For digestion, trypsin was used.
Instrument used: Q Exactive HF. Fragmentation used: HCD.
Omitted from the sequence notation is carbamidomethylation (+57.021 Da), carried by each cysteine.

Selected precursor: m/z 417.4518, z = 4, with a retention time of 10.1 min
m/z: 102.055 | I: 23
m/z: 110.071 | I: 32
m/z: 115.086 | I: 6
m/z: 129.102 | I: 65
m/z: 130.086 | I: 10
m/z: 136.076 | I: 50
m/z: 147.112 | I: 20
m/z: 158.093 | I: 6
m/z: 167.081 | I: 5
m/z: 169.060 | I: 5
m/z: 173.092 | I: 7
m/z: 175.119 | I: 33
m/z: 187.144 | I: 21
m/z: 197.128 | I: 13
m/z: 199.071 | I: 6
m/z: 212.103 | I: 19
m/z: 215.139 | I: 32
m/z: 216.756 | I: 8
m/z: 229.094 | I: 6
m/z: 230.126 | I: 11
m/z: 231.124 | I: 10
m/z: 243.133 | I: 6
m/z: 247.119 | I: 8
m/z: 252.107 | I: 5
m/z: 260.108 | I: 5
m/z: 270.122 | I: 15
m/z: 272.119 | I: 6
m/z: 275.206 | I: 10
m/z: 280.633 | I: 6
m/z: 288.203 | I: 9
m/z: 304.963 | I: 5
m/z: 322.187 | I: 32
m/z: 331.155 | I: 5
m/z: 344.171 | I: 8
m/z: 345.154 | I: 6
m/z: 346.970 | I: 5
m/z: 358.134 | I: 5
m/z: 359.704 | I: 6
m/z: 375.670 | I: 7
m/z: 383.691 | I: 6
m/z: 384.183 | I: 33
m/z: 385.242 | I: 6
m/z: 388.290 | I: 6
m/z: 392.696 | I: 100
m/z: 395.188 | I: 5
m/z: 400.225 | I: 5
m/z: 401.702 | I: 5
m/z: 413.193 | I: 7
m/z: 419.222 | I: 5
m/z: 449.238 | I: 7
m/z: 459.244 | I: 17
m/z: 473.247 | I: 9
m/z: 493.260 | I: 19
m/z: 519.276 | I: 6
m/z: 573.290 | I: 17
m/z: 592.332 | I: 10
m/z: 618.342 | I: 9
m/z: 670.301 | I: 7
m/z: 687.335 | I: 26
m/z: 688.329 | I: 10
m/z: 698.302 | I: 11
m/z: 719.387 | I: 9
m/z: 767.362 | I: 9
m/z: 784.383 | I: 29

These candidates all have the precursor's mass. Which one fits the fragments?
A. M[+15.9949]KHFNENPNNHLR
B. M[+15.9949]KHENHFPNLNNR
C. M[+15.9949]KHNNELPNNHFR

It's C: M[+15.9949]KHNNELPNNHFR.

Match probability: 99%
Peak labels:
102.055  immonium E
110.071  immonium H
158.093  y1-NH3
175.119  y1
212.103  internal-PN
215.139  internal-EL-CO
229.094  internal-NN
230.126  y3++
243.133  internal-EL
252.107  internal-HN
322.187  y2
344.171  y5++
358.134  internal-NNE
384.183  y6-NH3++
392.696  y6++
395.188  b3-H2O
413.193  b3
449.238  y7++
459.244  y3
573.290  y4
670.301  y5-NH3
687.335  y5
767.362  y6-NH3
784.383  y6